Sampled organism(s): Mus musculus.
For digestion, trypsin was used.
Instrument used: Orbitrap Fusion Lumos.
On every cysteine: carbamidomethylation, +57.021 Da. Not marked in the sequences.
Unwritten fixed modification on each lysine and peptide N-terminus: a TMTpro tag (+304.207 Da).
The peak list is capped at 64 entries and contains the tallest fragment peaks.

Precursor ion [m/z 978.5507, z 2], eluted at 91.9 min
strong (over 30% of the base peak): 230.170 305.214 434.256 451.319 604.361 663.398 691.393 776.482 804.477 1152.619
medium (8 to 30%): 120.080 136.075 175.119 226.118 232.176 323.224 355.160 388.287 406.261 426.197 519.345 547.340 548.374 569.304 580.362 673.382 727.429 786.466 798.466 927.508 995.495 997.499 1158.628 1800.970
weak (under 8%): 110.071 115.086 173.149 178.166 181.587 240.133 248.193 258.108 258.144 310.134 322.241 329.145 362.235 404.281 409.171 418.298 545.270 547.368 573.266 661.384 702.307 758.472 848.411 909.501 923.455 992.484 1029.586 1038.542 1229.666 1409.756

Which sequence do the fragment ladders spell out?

Precursor record: m/z 978.5507 | charge 2+ | neutral mass 1955.087 Da.

y ladder from the C-terminus, baseline water + proton = 19.018:
y1 451.319: +432.301 = K(+304.21)
y2 580.362: +129.043 = E
y3 727.429: +147.067 = F
y4 798.466: +71.037 = A
y5 927.508: +129.042 = E
y7 1152.619: +225.111 = perhaps P + Q (order unknown)
y(n) 1409.756: +257.137 = perhaps R + T (order unknown)
MH+ exceeds the last y ion by 546.34, corresponding to perhaps E + L/I, after taking off the terminal +304.21 (order unknown)

b series, read from the N-terminus, starting from a proton (1.007):
b1 434.256: +433.249 = E with the terminal +304.21
b2 547.340: +113.084 = L/I
b3 604.361: +57.021 = G
b4 691.393: +87.032 = S
b5 804.477: +113.084 = L/I
b7 1029.586: +225.109 = perhaps P + Q (order unknown)
b8 1158.628: +129.042 = E
b9 1229.666: +71.038 = A
Mass difference, last b ion to MH+ minus H2O: 708.42 = a gap, left open

Together the steps give ELGSL[225.109 Da]EAFEK, with each open stretch written as its mass. I and L are not distinguished.

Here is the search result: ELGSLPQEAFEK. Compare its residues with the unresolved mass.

225.109: PQ, 225.111 by calculation
Its calculated mass is 1955.086 Da, and the precursor gives 1955.087.

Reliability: 0.99
Annotated peaks:
691.393,b4
434.256,b1
451.319,y1
804.477,b5
1152.619,y7
305.214,cleaved tag
604.361,b3
663.398,a4
776.482,a5
406.261,a1
547.340,b2
673.382,b4-18
226.118,int. PQ
355.160,int. PQE
786.466,b5-18
727.429,y3
580.362,y2
798.466,y4
426.197,int. PQEA
927.508,y5
120.080,Imm-F
1158.628,b8
519.345,a2
702.307,int. PQEAFE
1229.666,b9
573.266,int. PQEAF
258.144,int. LGS
1029.586,b7
329.145,int. QEA
240.133,int. LGS-18
1409.756,y10
909.501,y5-18
1038.542,y6-17
258.108,int. QE